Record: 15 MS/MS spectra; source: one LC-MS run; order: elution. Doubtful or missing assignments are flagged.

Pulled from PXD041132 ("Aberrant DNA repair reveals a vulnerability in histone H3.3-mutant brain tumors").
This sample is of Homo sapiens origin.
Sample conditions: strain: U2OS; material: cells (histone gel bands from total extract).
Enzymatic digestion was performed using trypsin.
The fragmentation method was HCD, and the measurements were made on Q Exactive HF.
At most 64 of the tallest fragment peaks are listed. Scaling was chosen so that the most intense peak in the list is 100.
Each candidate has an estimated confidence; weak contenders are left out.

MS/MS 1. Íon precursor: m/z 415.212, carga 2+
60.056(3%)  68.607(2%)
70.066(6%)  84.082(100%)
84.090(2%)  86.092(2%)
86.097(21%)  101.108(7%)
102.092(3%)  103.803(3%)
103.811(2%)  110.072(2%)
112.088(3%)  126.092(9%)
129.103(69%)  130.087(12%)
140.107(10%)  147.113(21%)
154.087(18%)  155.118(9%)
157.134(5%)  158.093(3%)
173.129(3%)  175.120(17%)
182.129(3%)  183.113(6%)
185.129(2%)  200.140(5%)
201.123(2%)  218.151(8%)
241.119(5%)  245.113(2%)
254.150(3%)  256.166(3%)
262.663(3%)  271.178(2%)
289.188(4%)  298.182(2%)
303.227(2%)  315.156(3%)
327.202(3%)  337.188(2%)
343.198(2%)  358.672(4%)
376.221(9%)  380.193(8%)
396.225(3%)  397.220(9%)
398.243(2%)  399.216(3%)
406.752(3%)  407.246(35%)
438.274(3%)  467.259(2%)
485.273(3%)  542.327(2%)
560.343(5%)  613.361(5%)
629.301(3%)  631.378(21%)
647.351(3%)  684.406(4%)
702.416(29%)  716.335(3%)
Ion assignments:
- y1, 175.120
- y3, 399.216
- y5, 629.301
- y5++, 315.156
- y6, 716.335
- y6++, 358.672
- b2, 201.123
- y1-NH3, 158.093
- b2-H2O, 183.113
- a2, 173.129
- imm(L/I), 86.097
- imm(H), 110.072
- imm(R-NH3), 112.088
Proposed sequence: LSTEHSR, probability 0.85
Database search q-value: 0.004 | Residues the ladder does not order: T3-E4, H5-S6

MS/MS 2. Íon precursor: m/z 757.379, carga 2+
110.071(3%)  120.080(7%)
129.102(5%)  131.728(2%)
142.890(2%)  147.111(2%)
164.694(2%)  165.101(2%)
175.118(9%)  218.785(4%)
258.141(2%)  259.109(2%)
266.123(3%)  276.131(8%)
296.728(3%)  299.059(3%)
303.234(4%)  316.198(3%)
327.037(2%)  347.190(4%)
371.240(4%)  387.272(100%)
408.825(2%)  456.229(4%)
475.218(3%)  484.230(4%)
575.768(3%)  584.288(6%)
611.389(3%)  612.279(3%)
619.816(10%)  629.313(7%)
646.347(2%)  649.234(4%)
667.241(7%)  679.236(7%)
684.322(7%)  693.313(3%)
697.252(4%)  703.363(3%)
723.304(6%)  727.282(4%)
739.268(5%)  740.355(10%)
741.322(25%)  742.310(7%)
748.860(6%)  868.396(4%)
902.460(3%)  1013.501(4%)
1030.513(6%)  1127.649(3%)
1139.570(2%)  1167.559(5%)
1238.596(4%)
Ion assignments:
- y1, 147.111
- y3, 347.190
- y6, 646.347
- y8, 902.460
- y9, 1030.513
- b2, 276.131
- b4, 484.230
- b5, 612.279
- b6, 740.355
- b7, 868.396
- b10, 1167.559
- b10++, 584.288
- b11, 1238.596
- b11++, 619.816
- b12++, 684.322
- y1-H2O, 129.102
- y2-H2O, 258.141
- y6-NH3, 629.313
- y9-NH3, 1013.501
- b2-NH3, 259.109
- b6-NH3, 723.304
- b10-NH3++, 575.768
- a4, 456.229
- a10, 1139.570
- prec-NH3++, 748.860
- imm(H), 110.071
- imm(F), 120.080
Proposed sequence: FQAHQQQGNKAEK, probability 0.99
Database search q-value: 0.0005 | Residues the ladder does not order: F1-Q2, A3-H4, G8-K10

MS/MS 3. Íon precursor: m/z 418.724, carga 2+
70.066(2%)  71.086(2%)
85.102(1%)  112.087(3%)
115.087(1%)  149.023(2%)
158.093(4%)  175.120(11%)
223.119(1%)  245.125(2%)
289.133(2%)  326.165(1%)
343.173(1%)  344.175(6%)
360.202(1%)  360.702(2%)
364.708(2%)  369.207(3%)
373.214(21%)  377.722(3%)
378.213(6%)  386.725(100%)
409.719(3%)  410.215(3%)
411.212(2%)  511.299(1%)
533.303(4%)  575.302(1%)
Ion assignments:
- y1, 175.120
- y5, 533.303
- b5, 575.302
- y1-NH3, 158.093
- y2-NH3, 245.125
- b5-CH4SO, 511.299
- prec-CH4SO++, 386.725
- prec-H2O++, 409.719
- prec-NH3++, 410.215
- imm(R-NH3), 112.087
Proposed sequence: M(+15.99)RGTISR, probability 0.90
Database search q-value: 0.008 | Residues the ladder does not order: M1-R2, G3-I5

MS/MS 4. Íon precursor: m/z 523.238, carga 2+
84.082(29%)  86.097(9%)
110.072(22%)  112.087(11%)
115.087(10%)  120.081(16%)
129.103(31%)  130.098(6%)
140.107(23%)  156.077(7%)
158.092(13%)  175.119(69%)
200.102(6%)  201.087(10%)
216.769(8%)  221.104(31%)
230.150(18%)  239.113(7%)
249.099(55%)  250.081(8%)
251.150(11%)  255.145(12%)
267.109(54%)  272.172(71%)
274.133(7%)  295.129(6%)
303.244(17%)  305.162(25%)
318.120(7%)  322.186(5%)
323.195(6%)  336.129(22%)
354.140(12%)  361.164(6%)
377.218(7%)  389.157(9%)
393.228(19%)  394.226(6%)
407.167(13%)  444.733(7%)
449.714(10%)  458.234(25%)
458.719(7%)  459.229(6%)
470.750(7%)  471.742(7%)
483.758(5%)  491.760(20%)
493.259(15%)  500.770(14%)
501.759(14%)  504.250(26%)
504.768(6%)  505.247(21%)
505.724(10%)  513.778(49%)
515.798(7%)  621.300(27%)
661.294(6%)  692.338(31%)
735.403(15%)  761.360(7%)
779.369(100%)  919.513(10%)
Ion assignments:
- y1, 175.119
- y2, 272.172
- y4, 458.234
- y5, 621.300
- y6, 692.338
- y7, 779.369
- y8++, 458.719
- b2, 267.109
- b3, 354.140
- y1-NH3, 158.092
- y2-NH3, 255.145
- y7-H2O, 761.360
- y8-H2O++, 449.714
- b2-H2O, 249.099
- b3-H2O, 336.129
- b4-H2O, 407.167
- a2, 239.113
- imm(H), 110.072
- imm(R-NH3), 112.087
Proposed sequence: EHSAYGEPR, probability 0.99
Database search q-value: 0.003 | Residues the ladder does not order: G6-E7

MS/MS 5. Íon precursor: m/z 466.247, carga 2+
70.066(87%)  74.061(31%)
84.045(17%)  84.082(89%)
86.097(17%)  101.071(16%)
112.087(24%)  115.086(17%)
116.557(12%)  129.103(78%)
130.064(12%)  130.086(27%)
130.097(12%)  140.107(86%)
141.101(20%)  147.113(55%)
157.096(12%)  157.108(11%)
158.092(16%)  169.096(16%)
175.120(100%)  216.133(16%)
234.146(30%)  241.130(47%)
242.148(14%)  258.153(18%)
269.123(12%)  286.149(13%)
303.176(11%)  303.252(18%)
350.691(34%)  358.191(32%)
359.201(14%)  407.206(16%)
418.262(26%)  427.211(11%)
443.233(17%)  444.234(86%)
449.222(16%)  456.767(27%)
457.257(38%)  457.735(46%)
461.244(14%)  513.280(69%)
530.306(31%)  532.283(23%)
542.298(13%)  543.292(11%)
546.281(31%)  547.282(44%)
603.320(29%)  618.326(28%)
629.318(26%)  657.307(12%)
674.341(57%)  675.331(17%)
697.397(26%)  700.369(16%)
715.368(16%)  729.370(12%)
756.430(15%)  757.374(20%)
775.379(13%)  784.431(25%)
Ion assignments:
- y1, 175.120
- y2, 303.176
- y4, 546.281
- y5, 674.341
- b2, 258.153
- b4, 443.233
- b5, 629.318
- b6, 757.374
- y1-H2O, 157.108
- y1-NH3, 158.092
- y2-NH3, 286.149
- y5-NH3, 657.307
- y6-NH3++, 407.206
- b2-NH3, 241.130
- a1, 74.061
- prec-NH3++, 457.735
- imm(Q-NH3), 84.045
- imm(Q), 101.071
- imm(R-NH3), 112.087
Proposed sequence: TRQGWQR, probability 0.98
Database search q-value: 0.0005 | Residues the ladder does not order: T1-R2

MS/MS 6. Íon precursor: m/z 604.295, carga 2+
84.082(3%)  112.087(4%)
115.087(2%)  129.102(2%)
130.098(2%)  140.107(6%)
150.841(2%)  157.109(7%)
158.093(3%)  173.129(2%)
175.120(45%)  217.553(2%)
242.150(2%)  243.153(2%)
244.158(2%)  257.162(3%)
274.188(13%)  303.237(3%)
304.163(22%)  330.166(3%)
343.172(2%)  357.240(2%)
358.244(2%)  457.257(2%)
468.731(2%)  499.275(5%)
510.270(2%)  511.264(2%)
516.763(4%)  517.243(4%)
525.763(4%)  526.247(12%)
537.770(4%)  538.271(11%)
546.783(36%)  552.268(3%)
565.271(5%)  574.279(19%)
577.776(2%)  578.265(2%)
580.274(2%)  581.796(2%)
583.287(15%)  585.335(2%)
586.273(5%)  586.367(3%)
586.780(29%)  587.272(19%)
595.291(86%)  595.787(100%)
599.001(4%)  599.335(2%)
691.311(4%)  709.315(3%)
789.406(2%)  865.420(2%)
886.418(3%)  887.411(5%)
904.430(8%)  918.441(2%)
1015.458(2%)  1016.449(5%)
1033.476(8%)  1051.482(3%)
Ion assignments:
- y1, 175.120
- y2, 304.163
- y4, 580.274
- y5, 709.315
- y6, 865.420
- y7++, 511.264
- y8++, 546.783
- b3, 343.172
- b4, 499.275
- b7, 904.430
- b8, 1033.476
- b8++, 517.243
- y1-H2O, 157.109
- y1-NH3, 158.093
- y5-H2O, 691.311
- y8-NH3++, 538.271
- b7-H2O, 886.418
- b7-NH3, 887.411
- b8-H2O, 1015.458
- b8-NH3, 1016.449
- prec-H2O++, 595.291
- prec-NH3++, 595.787
- imm(R-NH3), 112.087
Proposed sequence: DARREFEER, probability 0.99
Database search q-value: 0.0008 | Residues the ladder does not order: F6-E7

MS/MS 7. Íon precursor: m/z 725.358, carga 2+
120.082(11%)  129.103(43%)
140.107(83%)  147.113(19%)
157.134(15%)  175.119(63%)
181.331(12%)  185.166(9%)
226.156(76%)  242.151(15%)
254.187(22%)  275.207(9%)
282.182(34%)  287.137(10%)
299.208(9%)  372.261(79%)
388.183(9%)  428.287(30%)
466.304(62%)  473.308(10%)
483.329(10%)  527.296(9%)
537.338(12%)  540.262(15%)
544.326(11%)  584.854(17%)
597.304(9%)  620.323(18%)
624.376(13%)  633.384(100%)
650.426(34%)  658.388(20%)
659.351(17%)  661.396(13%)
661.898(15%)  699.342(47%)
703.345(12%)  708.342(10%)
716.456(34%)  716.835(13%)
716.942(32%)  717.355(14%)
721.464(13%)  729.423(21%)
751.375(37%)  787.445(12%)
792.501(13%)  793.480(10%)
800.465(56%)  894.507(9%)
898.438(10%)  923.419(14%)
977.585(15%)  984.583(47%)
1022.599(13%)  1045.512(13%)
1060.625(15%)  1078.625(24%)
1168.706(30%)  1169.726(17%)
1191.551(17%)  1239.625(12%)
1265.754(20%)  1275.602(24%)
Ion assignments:
- y1, 175.119
- y6, 751.375
- y8, 923.419
- y9++, 540.262
- b2, 242.151
- b4, 527.296
- b6, 699.342
- b8, 898.438
- b9, 1045.512
- b11, 1275.602
- y2-NH3, 287.137
- y3-NH3, 388.183
- y10-NH3, 1191.551
- imm(F), 120.082
Proposed sequence: IQERGDQAFTER, probability 0.99
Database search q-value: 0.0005 | Residues the ladder does not order: I1-Q2, G5-D6, Q7-A8, T10-E11

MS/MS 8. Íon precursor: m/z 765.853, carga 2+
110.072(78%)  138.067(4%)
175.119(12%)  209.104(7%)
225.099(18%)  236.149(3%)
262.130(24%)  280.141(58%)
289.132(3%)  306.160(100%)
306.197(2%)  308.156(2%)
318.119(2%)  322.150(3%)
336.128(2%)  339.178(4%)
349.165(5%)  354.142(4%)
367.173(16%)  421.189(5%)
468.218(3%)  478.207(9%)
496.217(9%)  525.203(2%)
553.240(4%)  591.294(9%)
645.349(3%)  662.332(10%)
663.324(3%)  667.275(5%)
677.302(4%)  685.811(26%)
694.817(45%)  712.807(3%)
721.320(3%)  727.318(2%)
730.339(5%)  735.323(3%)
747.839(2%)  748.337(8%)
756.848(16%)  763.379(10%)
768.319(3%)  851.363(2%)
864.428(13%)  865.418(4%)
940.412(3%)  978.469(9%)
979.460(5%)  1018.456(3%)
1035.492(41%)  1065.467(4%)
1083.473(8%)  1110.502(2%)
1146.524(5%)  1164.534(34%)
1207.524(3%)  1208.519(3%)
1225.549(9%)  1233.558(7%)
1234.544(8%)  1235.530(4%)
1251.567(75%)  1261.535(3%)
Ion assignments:
- y1, 175.119
- y2, 306.160
- y3, 421.189
- y5, 591.294
- y6, 662.332
- y7, 763.379
- y8, 864.428
- y9, 978.469
- y10, 1035.492
- y11, 1164.534
- y12, 1251.567
- y13++, 694.817
- y14++, 730.339
- b3, 280.141
- b4, 367.173
- b5, 496.217
- b6, 553.240
- b7, 667.275
- b10, 940.412
- b13, 1225.549
- y2-NH3, 289.132
- y10-NH3, 1018.456
- y11-H2O, 1146.524
- y12-H2O, 1233.558
- y12-NH3, 1234.544
- y13-H2O++, 685.811
- b3-H2O, 262.130
- b4-H2O, 349.165
- b5-H2O, 478.207
- b9-H2O, 851.363
- b13-NH3, 1208.519
- a4, 339.178
- prec-H2O++, 756.848
- int(AH), 209.104
- int(HS), 225.099
- int(HSE), 354.142
- imm(H), 110.072
Proposed sequence: AAHSEGNTTAGLDMR, probability 0.99
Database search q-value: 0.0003 | Residues the ladder does not order: G11-L12

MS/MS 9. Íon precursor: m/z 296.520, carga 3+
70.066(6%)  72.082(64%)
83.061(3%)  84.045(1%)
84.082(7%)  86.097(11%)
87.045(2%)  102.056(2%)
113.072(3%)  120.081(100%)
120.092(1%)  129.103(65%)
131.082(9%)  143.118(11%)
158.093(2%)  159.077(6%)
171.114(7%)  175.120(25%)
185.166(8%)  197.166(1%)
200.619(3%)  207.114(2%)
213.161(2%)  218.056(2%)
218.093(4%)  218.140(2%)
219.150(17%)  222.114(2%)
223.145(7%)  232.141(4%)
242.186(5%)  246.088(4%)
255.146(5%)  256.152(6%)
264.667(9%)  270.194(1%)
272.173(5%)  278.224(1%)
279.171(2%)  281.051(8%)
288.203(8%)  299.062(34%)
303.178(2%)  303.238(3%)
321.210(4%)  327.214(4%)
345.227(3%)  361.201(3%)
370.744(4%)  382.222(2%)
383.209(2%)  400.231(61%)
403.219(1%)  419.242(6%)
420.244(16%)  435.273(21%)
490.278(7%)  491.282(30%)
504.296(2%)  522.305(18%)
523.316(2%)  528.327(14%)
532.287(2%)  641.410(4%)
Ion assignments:
- y1, 175.120
- y2, 303.178
- y3, 400.231
- y3++, 200.619
- y4, 528.327
- y4++, 264.667
- y5, 641.410
- y5++, 321.210
- y6++, 370.744
- y1-NH3, 158.093
- y3-H2O, 382.222
- y3-NH3, 383.209
- y4-NH3++, 256.152
- a2, 219.150
- int(VL-CO), 185.166
- int(VL), 213.161
- int(LK), 242.186
- imm(P), 70.066
- imm(V), 72.082
- imm(Q-NH3), 84.045
- imm(K-NH3), 84.082
- imm(L/I), 86.097
- imm(F), 120.081
Proposed sequence: FVLKPQR, probability 0.99
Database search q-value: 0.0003 | Residues the ladder does not order: none

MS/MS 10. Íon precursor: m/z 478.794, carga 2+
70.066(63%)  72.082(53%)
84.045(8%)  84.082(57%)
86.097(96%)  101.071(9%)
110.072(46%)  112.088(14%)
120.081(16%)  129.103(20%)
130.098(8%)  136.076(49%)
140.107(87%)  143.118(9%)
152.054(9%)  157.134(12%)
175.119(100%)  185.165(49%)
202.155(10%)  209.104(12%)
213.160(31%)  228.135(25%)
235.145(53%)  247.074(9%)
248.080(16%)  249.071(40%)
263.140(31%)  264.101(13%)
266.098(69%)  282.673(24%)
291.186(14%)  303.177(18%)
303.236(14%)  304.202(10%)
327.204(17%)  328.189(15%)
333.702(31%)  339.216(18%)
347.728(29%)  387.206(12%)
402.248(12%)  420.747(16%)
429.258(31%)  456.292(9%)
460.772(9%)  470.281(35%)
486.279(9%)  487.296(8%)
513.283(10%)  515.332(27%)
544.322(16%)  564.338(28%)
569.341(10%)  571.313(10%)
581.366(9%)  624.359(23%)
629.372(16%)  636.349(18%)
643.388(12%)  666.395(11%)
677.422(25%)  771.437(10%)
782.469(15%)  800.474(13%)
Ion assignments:
- y1, 175.119
- y4, 581.366
- y4++, 291.186
- y5++, 347.728
- y6++, 429.258
- b2, 263.140
- b4, 513.283
- b6, 782.469
- y4-NH3, 564.338
- y4-NH3++, 282.673
- y5-NH3, 677.422
- y5-NH3++, 339.216
- y6-NH3++, 420.747
- a2, 235.145
- prec-NH3++, 470.281
- imm(V), 72.082
- imm(L/I), 86.097
- imm(H), 110.072
- imm(R-NH3), 112.088
- imm(Y), 136.076
Proposed sequence: VYLHLRR, probability 0.95
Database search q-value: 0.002 | Residues the ladder does not order: L5-R6

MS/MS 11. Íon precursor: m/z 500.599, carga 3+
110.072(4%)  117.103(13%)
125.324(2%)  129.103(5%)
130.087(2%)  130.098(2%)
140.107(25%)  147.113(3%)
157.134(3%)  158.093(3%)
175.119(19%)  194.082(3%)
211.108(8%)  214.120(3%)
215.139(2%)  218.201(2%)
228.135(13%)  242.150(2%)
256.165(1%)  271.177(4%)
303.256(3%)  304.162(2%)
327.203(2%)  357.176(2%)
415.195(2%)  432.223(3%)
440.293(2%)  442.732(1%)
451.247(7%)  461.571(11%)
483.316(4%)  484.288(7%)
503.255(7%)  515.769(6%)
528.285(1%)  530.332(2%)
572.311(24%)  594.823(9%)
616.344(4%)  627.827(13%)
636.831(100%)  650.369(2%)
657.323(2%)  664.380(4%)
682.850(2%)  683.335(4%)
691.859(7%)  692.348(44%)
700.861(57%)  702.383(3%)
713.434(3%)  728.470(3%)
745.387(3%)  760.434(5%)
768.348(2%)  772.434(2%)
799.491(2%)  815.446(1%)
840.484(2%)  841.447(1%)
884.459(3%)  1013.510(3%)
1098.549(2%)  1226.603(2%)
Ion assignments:
- y1, 175.119
- y2, 304.162
- y3, 432.223
- y4, 503.255
- y5, 616.344
- y6, 745.387
- y7++, 451.247
- y8++, 515.769
- y9++, 572.311
- y10++, 636.831
- y11++, 700.861
- b2, 228.135
- b3, 357.176
- b7++, 442.732
- y1-NH3, 158.093
- y3-NH3, 415.195
- y8-NH3, 1013.510
- y10-H2O++, 627.827
- y11-H2O++, 691.859
- y11-NH3++, 692.348
- b2-NH3, 211.108
Proposed sequence: VQELERELAQER, probability 0.99
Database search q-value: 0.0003 | Residues the ladder does not order: none

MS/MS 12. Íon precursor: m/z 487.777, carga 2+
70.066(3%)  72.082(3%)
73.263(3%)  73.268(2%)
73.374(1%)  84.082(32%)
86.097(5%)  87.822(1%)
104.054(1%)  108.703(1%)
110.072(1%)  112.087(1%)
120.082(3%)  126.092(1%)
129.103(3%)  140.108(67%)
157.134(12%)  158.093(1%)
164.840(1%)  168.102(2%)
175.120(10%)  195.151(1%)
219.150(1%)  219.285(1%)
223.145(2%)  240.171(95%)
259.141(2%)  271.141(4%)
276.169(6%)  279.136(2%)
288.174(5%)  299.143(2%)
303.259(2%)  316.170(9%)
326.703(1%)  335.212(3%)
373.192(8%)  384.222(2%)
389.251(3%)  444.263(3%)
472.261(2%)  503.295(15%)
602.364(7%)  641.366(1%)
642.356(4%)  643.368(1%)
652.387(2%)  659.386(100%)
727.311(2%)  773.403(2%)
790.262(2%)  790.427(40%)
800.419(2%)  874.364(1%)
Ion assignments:
- y1, 175.120
- y2, 276.169
- y3, 389.251
- y4, 503.295
- y5, 602.364
- b3, 373.192
- b4, 472.261
- y1-NH3, 158.093
- y2-NH3, 259.141
- a4, 444.263
- imm(V), 72.082
- imm(K-NH3), 84.082
- imm(L/I), 86.097
- imm(M), 104.054
- imm(R-NH3), 112.087
Proposed sequence: (+42.01)-MAKVNITR, probability 0.90
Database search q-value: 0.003 | Residues the ladder does not order: M1-K3

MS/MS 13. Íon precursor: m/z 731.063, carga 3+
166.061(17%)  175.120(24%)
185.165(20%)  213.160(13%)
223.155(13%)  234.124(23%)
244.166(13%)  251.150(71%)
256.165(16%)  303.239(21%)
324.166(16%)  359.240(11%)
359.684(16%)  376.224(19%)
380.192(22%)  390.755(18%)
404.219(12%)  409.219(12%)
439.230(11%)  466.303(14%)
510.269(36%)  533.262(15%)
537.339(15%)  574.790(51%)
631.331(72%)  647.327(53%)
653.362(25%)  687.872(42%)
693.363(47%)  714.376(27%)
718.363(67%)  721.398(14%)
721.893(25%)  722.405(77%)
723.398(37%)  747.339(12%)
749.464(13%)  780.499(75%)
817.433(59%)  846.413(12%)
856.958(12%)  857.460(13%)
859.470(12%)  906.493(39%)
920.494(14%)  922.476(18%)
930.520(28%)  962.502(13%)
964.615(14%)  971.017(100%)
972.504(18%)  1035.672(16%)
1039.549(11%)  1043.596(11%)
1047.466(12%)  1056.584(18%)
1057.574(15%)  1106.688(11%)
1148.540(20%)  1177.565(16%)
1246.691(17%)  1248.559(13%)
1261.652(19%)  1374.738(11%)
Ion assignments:
- y1, 175.120
- y3, 439.230
- y4, 510.269
- y5, 647.327
- y5++, 324.166
- y6, 718.363
- y6++, 359.684
- y7, 817.433
- y7++, 409.219
- y8, 930.520
- y9, 1043.596
- y15++, 856.958
- y16++, 906.493
- y17++, 971.017
- y18++, 1039.549
- y18+++, 693.363
- b2, 251.150
- b3, 380.192
- b8, 922.476
- b10++, 574.790
- b11, 1261.652
- b11++, 631.331
- b12, 1374.738
- b12++, 687.872
- y17-NH3++, 962.502
- a2, 223.155
- int(LV-CO), 185.165
- int(LV), 213.160
- y15++ M+1, 857.460
Proposed sequence: LHEVGRTEPELLVAHAYTR, probability 0.99
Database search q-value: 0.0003 | Residues the ladder does not order: G5-E8, P9-E10, Y17-T18

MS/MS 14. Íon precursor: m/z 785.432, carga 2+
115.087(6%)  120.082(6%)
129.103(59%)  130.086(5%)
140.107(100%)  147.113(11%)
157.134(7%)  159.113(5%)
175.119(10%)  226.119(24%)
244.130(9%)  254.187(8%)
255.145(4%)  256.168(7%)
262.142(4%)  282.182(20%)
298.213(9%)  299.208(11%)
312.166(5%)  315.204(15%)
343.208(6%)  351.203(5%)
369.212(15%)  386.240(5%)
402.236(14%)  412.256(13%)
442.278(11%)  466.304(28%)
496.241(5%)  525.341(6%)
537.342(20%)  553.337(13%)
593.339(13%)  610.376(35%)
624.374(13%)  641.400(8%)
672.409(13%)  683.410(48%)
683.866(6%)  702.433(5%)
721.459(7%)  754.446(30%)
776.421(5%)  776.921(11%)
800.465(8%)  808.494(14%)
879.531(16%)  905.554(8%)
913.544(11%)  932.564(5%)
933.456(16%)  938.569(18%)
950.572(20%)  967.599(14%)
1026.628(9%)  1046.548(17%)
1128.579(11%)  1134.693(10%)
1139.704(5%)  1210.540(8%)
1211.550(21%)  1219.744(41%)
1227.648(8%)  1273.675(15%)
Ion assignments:
- y1, 175.119
- y4, 442.278
- y12, 1227.648
- b3, 343.208
- b11, 1128.579
- y2-NH3, 255.145
- y3-NH3, 312.166
- y13-NH3++, 683.866
- a2, 159.113
- prec-H2O++, 776.421
- prec-NH3++, 776.921
- imm(F), 120.082
Proposed sequence: SVRGPNGAIFELGPR, probability 0.60

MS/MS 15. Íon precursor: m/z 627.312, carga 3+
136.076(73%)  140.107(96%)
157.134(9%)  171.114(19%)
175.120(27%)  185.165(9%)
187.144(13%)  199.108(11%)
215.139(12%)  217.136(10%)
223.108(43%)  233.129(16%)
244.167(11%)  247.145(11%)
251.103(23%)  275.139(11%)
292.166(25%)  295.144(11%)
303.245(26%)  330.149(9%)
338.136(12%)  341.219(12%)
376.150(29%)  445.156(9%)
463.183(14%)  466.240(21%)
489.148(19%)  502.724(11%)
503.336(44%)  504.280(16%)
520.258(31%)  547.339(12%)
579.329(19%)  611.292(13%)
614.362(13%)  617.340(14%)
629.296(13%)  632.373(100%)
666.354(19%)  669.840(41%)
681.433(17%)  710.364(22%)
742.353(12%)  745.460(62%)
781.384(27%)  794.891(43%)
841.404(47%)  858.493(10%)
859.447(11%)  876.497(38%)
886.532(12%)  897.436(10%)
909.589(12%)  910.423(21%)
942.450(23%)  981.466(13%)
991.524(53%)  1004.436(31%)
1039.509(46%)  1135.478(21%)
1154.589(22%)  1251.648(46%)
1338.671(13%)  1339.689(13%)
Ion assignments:
- y4, 503.336
- y5, 632.373
- y6, 745.460
- y7, 876.497
- y8, 991.524
- y9, 1154.589
- y10, 1251.648
- y11, 1338.671
- y11++, 669.840
- y13++, 794.891
- b2, 292.166
- b5, 629.296
- b8, 1004.436
- b8++, 502.724
- b9, 1135.478
- y5-H2O, 614.362
- y7-H2O, 858.493
- b2-NH3, 275.139
- int(SY-CO), 223.108
- int(SY), 251.103
- int(SYS), 338.136
- int(PYD), 376.150
- int(SPYD), 463.183
- imm(Y), 136.076
Proposed sequence: YKSYSPYDMLESIRK, probability 0.99
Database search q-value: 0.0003 | Residues the ladder does not order: Y1-K2, S3-Y4, S12-K15
Another precursor seems to contribute: LTPTMMLYAGR (2+), giving y1 175.120, b2 215.139, y4 466.240, y5 579.329, y6 710.364, y7 841.404, y8 942.450, y9 1039.509